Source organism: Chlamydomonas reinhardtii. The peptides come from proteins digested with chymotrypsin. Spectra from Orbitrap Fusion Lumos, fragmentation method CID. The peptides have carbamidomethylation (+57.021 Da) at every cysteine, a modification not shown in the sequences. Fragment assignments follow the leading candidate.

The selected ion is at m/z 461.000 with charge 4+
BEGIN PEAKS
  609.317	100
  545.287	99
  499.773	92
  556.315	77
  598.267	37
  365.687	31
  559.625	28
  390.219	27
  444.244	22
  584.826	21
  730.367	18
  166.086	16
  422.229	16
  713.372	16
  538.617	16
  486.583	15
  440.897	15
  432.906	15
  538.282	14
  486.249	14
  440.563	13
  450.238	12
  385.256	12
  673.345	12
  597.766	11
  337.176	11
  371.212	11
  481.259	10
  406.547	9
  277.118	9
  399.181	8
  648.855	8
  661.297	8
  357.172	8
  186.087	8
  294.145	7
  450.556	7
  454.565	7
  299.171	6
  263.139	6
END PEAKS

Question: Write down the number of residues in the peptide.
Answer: Its length is 16 residues.

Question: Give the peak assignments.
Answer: [(186.087, "internal-GQ"), (299.171, "internal-IGQ"), (337.176, "y5^2+"), (357.172, "y6-NH3^2+"), (365.687, "y6^2+"), (371.212, "b10^3+"), (385.256, "y3"), (390.219, "b11^3+"), (422.229, "y7^2+"), (432.906, "b12^3+"), (450.238, "b8^2+"), (486.249, "b13^3+"), (486.583, "b13^3+ isotope"), (499.773, "b9^2+"), (538.282, "b14^3+"), (538.617, "b14^3+ isotope"), (545.287, "y4"), (556.315, "b10^2+"), (584.826, "b11^2+"), (648.855, "b12^2+"), (673.345, "y5"), (713.372, "b6"), (730.367, "y6")]

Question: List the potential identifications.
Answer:
* RVREGDSVVIGQCRPL (almost certain, 99%)